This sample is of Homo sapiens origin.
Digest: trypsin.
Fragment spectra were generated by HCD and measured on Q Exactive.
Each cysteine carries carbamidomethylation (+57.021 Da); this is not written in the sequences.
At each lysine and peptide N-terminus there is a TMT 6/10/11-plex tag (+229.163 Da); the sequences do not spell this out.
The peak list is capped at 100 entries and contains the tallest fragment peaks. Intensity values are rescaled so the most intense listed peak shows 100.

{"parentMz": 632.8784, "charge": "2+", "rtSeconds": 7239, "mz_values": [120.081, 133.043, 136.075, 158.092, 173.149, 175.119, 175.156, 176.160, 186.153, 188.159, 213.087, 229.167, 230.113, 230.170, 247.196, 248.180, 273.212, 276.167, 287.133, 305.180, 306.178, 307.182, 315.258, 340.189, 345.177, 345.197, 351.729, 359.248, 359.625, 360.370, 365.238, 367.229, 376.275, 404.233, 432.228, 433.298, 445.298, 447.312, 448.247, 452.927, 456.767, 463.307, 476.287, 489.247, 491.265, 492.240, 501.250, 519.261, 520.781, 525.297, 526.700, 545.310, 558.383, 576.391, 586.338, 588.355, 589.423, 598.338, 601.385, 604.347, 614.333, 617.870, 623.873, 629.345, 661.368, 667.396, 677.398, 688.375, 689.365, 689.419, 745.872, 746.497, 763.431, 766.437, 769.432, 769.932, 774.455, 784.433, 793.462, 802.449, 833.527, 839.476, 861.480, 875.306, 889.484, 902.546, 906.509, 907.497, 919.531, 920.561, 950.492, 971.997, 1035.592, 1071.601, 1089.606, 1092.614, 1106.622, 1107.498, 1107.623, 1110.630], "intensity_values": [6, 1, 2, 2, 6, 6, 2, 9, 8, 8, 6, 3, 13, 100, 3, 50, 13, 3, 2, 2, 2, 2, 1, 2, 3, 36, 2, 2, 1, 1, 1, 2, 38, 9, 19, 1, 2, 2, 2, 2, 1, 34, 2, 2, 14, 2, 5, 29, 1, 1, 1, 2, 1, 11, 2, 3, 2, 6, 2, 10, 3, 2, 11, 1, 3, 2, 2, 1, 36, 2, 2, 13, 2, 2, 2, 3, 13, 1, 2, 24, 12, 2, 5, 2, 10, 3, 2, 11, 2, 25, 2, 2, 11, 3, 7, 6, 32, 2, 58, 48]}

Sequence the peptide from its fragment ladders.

The uncharged mass of the precursor at m/z 632.8784 (2+) is 1263.742 Da.

Reading the y ions from the C-terminus, with water plus a proton (19.018) as the start:
y1 376.275: +357.257 = K(+229.16)
y2 463.307: +87.032 = S
y3 576.391: +113.084 = L/I
y5 746.497: +170.106 = perhaps A + V, or G + L/I (order unknown)
y6 833.527: +87.030 = S
y7 920.561: +87.034 = S
Last y ion to whole peptide (MH+): 344.19 = D with the terminal +229.16

The b series is read from the N-terminus and starts from a proton (1.007):
b1 345.197: +344.190 = D with the terminal +229.16
b2 432.228: +87.031 = S
b3 519.261: +87.033 = S
b5 689.365: +170.104 = perhaps A + V, or G + L/I (order unknown)
b6 802.449: +113.084 = L/I
b7 889.484: +87.035 = S
The last b ion falls 357.25 short of MH+ minus water, which corresponds to K(+229.16)

What the steps support is DSS(170.104 Da)LSK; they leave the rest open. L is written for L/I.

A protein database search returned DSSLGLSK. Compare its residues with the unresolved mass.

170.104 = LG (calculated 170.106)
Whole peptide: calculated 1263.744 Da, measured 1263.742.

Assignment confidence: confident, 99%
Peaks accounted for:
| m/z | ion |
|---|---|
| 230.170 | whole tag |
| 345.177 | internal SSLG |
| 345.197 | b1 |
| 359.248 | y1-NH3 |
| 365.238 | y5-NH3++ |
| 376.275 | y1 |
| 404.233 | a2 |
| 432.228 | b2 |
| 445.298 | y2-H2O |
| 463.307 | y2 |
| 491.265 | a3 |
| 501.250 | b3-H2O |
| 519.261 | b3 |
| 558.383 | y3-H2O |
| 576.391 | y3 |
| 614.333 | b4-H2O |
| 623.873 | p-H2O++ |
| 661.368 | a5 |
| 689.365 | b5 |
| 746.497 | y5 |
| 774.455 | a6 |
| 784.433 | b6-H2O |
| 802.449 | b6 |
| 833.527 | y6 |
| 889.484 | b7 |
| 902.546 | y7-H2O |
| 920.561 | y7 |